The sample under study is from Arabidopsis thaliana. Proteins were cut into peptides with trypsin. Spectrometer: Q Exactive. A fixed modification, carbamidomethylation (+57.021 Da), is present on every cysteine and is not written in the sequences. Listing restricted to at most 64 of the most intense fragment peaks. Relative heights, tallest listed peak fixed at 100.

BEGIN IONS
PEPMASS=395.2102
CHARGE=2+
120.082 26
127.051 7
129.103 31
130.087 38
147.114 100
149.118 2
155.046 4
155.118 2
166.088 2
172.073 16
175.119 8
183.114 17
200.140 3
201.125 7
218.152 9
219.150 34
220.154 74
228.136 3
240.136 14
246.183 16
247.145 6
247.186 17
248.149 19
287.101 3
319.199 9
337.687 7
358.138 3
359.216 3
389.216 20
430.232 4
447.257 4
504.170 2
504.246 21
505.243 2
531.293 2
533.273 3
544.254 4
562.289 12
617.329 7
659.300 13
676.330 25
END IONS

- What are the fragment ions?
  147.114 [y(1)]; 130.087 [y(1)-NH3]; 129.103 [y(1)-H2O]; 676.330 [y(6)]; 659.300 [y(6)-NH3]; 562.289 [y(5)]; 218.152 [y(2)]; 319.199 [y(3)]; 201.125 [y(2)-NH3]; 430.232 [y(4)-NH3]; 447.257 [y(4)]; 228.136 [b(2)]; 358.138 [int(NDQ)]; 200.140 [a(2)]

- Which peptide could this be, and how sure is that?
  1. LNDQTAK, 0.99

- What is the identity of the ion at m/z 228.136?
  What appears at m/z 228.136 is b(2), namely the first 2 residues (LN), charge 1+.

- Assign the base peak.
  Peak at m/z 147.114, assigned y(1): the last residue (K), charge 1+.

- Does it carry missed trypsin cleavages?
  There are none.

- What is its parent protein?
  Malate synthase (MLS, Q9LZC3), residues 167 to 173.